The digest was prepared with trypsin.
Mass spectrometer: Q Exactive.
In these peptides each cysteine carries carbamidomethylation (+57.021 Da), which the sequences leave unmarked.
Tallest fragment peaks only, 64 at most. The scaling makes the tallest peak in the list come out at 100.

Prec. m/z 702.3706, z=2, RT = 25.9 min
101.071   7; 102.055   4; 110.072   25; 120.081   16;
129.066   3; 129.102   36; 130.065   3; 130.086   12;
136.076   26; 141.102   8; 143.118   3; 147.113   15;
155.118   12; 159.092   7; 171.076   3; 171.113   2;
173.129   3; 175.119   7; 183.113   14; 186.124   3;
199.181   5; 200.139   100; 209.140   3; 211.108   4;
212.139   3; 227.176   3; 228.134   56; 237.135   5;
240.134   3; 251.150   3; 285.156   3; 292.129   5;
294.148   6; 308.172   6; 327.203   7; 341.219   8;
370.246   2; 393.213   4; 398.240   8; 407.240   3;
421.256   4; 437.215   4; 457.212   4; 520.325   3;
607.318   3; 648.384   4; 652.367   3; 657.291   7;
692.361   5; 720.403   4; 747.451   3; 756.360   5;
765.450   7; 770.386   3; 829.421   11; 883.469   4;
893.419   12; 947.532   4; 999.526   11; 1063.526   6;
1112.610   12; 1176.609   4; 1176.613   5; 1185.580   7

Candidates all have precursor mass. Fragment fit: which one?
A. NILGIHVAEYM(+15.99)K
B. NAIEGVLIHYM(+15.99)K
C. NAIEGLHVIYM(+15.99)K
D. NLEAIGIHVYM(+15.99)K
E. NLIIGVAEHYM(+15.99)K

It is A, NILGIHVAEYM(+15.99)K. Matched b and y ions per candidate: 14 for A, 4 for B, 4 for C, 6 for D and 9 for E.

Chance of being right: 99%
Ions assigned: 102.055 imm. E | 110.072 imm. H | 129.102 y1-H2O+ | 130.086 y1-NH3+ | 136.076 imm. Y | 143.118 int(LG-CO) | 147.113 y1+ | 171.113 int(LG) | 199.181 int(IL-CO) | 200.139 a2+ | 209.140 int(HV-CO) | 211.108 b2-NH3+ | 227.176 int(IL) | 228.134 b2+ | 237.135 int(HV) | 251.150 int(IH) | 294.148 y2+ | 308.172 int(GIH) | 341.219 b3+ | 370.246 a4+ | 393.213 y3-CH4SO+ | 398.240 b4+ | 407.240 int(GIHV) | 421.256 int(LGIH) | 437.215 int(HVAE) | 457.212 y3+ | 648.384 b6+ | 657.291 y5+ | 692.361 y6-CH4SO+ | 747.451 b7+ | 756.360 y6+ | 829.421 y7-CH4SO+ | 893.419 y7+ | 947.532 b9+ | 999.526 y9-CH4SO+ | 1063.526 y9+ | 1112.610 y10-CH4SO+ | 1176.609 y10+